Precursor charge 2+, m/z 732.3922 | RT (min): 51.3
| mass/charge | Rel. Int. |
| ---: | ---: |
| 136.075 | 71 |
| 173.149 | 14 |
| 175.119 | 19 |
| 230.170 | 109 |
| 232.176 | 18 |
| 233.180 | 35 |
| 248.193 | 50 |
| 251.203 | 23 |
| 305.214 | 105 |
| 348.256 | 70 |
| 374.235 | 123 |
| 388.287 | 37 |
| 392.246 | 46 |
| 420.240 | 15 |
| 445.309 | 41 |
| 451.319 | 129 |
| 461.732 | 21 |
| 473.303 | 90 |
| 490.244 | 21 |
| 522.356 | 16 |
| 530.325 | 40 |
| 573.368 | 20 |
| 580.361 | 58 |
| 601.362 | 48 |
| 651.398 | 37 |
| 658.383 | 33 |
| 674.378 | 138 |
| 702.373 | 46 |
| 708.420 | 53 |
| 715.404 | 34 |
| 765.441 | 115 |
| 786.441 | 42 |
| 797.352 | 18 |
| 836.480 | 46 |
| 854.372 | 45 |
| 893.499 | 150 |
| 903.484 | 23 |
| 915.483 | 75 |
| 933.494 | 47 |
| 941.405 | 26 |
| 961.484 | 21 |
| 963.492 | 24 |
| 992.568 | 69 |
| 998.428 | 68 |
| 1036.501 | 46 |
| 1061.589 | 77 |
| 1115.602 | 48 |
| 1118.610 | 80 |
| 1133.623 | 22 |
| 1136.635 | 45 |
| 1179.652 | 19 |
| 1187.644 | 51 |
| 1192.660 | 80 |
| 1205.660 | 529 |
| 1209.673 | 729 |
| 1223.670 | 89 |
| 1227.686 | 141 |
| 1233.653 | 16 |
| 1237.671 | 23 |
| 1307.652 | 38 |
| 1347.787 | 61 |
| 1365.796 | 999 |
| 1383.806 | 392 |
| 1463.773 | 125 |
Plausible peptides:
1) (tmtpro)-S(ph)VGAGGAEK(tmtpro) | 99%
Mods: a TMTpro tag on the N-terminus, phosphorylation on S1 and a TMTpro tag on K9
Molecular formula: C47[13C]14H105N12[15N]4O22P
Calculated mass: 1462.7678 Da
Backbone bonds with an ion: 8 of 8
Observed mass: 1462.770 Da
Labelled peaks:
305.21,tag ion
451.32,y1
473.30,b2-H3PO4
530.33,b3-H3PO4
580.36,y2
601.36,b4-H3PO4
651.40,y3
658.38,b5-H3PO4
708.42,y4
715.40,b6-H3PO4
765.44,y5
786.44,b7-H3PO4
836.48,y6
893.50,y7
915.48,b8-H3PO4
992.57,y8
1463.77,parent

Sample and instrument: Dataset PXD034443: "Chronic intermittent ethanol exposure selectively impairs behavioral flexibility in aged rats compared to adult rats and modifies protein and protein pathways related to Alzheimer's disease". The sample analysed here came from Rattus norvegicus. Experimental condition: material: hippocampus; time: aged (70 weeks old at start); extract: phosphopeptide enrichment; tmt mix: ethanol gavage and water gavage rats; fraction: 5. Digestion: trypsin. Instrument: Q Exactive HF.